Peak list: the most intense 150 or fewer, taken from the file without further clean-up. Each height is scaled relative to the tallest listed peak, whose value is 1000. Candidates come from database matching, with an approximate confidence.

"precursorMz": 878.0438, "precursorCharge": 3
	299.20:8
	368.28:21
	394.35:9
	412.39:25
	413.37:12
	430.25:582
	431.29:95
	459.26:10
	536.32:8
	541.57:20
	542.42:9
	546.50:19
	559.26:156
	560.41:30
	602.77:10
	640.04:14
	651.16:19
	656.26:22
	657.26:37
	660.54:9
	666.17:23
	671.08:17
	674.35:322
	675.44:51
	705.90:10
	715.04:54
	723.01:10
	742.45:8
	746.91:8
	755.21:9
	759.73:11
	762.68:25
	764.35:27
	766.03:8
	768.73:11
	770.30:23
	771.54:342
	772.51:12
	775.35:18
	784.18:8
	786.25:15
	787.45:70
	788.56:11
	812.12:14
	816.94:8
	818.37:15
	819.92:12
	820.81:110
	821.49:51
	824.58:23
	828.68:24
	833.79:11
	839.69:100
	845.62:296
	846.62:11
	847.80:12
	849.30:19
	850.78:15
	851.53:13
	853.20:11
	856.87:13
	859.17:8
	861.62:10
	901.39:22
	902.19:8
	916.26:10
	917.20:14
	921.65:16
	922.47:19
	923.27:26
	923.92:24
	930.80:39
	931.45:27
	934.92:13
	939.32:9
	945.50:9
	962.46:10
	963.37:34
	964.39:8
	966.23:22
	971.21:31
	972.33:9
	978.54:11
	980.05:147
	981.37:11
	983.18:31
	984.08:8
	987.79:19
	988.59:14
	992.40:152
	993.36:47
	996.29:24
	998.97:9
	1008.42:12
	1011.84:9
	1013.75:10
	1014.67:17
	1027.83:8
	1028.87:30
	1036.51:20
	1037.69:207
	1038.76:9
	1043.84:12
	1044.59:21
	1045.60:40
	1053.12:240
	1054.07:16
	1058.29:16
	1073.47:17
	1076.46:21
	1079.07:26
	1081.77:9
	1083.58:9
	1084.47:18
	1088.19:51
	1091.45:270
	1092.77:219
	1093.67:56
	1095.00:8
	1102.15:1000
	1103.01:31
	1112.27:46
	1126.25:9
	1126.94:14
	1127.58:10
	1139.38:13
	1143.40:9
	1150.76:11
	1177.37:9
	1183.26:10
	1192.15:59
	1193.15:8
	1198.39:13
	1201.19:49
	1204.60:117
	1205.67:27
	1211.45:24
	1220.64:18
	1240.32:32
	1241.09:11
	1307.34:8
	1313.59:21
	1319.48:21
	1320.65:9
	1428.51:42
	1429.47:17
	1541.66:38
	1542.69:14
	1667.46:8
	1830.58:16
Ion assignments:
1102.15 → b(18)++
430.25 → y(4)
771.54 → y(13)++
674.35 → y(6)
845.62 → precursor-H3PO4+++
1091.45 → b(9)
1053.12 → b(18)-H3PO4++
1092.77 → b(18)-H2O++
1037.69 → b(17)++
559.26 → y(5)
992.40 → b(8)
980.05 → b(16)++
1204.60 → b(10)
820.81 → y(14)++
431.29 → y(4) isotope
787.45 → y(7)
1192.15 → b(20)-H2O++
715.04 → y(12)++
675.44 → y(6) isotope
1201.19 → b(20)++
993.36 → b(8) isotope
1428.51 → y(12)
930.80 → b(16)-H3PO4++
1541.66 → y(13)
560.41 → y(5) isotope
1205.67 → b(10) isotope
764.35 → b(6)
923.27 → b(15)++
828.68 → y(15)-H3PO4++
770.30 → y(7)-NH3
656.26 → y(6)-H2O
1313.59 → y(11)
1319.48 → b(11)
1429.47 → y(12) isotope
788.56 → y(7) isotope
1320.65 → b(11) isotope
Best match: KYEDDLDLVLDDDS[Phospho]EIDEPTGR, confident, 99%
PTMs: phosphorylation on S14; Chemical formula: C107H167N26O49P; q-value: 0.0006; Neutral mass: 2631.110 Da

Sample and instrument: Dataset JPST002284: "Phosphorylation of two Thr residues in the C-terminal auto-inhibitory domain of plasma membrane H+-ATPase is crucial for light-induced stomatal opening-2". Sample organism: Arabidopsis thaliana. The sample was digested using trypsin. Mass spectrometer used: LTQ Orbitrap. The fragment scans are low resolution (about ±0.5 m/z).